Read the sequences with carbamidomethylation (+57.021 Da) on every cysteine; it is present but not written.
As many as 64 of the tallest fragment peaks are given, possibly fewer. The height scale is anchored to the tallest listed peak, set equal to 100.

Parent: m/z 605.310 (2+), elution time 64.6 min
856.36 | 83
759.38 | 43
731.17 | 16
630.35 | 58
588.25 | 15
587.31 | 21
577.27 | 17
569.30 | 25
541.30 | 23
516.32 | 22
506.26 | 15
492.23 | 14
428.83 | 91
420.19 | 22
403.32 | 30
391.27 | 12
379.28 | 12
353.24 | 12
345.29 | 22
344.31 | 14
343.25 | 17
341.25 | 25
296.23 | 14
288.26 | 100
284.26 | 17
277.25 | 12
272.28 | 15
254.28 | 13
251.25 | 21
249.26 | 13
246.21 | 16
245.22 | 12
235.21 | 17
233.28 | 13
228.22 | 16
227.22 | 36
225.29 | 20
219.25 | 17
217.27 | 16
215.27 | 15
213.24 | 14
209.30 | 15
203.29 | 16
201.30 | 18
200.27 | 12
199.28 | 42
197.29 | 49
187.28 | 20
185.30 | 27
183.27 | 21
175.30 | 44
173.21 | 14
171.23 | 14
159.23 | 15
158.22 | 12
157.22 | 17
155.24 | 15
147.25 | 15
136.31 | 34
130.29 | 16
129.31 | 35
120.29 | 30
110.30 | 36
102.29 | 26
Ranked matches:
* [Gln->pyro-Glu]-QLEPENLDLR	0.99
Mods: cyclisation to pyroglutamate on the N-terminus
Calculated mass: 1208.6037 Da
Backbone bonds with an ion: 8 of 9
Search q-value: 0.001
Protein match: Uncharacterized protein (SPN3US_0005, G5DE98)
Organism: Salmonella phage
Assigned peaks: y2 288.26; y7^2+ 428.83; y7 856.36; y5 630.35; a2 197.29; y1 175.30; y6 759.38; y3 403.32; y4 516.32; b2 225.29

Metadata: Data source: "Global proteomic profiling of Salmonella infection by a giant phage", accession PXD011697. Organism of origin: Salmonella phage SPN3US. Sample details: material: cells; medium: M9CA medium with glucose. Enzymatic digestion was performed using trypsin. Recorded on Orbitrap Fusion Lumos. Low-resolution MS/MS; allow 0.5 m/z on fragment masses.